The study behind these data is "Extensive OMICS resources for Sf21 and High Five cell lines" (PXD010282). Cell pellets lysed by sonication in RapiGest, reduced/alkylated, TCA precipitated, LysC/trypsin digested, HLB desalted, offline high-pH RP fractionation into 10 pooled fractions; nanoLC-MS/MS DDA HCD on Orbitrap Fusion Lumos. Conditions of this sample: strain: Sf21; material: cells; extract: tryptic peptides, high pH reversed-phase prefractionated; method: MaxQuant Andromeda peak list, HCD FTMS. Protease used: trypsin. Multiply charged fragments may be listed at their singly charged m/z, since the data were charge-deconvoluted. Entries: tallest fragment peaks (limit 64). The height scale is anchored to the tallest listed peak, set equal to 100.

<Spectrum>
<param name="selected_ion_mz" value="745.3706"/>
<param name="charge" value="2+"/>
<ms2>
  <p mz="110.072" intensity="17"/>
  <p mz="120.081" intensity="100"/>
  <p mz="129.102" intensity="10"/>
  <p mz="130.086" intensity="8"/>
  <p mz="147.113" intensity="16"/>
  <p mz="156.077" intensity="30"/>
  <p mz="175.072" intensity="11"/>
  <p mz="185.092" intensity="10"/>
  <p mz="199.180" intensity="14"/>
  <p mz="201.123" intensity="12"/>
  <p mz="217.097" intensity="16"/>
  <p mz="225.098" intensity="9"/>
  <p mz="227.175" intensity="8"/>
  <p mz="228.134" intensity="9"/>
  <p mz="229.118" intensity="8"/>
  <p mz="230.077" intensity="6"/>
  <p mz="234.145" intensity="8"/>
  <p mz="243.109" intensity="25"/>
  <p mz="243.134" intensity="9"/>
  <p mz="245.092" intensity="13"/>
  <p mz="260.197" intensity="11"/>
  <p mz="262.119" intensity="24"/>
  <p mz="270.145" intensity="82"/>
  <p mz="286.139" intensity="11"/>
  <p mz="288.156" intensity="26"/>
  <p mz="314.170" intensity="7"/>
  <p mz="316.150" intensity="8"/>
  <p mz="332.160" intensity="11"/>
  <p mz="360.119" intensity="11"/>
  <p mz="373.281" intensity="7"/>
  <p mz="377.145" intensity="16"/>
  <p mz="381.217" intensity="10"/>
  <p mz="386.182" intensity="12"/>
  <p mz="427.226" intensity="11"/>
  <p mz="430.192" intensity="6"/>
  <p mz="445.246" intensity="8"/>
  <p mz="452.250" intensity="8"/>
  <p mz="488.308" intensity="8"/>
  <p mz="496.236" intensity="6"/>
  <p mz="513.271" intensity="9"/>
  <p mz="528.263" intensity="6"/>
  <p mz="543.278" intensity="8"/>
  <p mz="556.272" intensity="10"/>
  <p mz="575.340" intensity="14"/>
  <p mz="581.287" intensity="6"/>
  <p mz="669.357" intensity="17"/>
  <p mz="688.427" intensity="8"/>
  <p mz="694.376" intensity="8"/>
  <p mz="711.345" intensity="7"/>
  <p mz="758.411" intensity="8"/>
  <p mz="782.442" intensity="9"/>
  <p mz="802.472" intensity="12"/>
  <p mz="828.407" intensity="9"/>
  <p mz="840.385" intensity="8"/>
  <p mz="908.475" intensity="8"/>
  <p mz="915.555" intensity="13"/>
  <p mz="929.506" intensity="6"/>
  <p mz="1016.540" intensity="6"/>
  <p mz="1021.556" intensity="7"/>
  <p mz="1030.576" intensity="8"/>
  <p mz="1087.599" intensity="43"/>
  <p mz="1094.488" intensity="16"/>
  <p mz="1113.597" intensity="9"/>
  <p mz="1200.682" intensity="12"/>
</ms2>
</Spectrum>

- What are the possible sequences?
  1. FNDPSFLLEALSH 99%

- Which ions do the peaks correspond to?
  110.07 is immonium H, 120.08 is immonium F, 156.08 is y1, 225.10 is y2-H2O, 243.11 is y2, 245.09 is b2-NH3, 262.12 is b2, 314.17 is int LEA, 332.16 is int PSF, 360.12 is b3-NH3, 377.15 is b3, 427.23 is y4, 445.25 is int PSFL, 556.27 is y5, 669.36 is y6, 782.44 is y7, 929.51 is y8, 1016.54 is y9, 1113.60 is y10

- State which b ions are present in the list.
  b2 and b3.

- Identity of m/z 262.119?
  Peak m/z 262.119 -> b2: the first 2 residues (FN), charge 1+.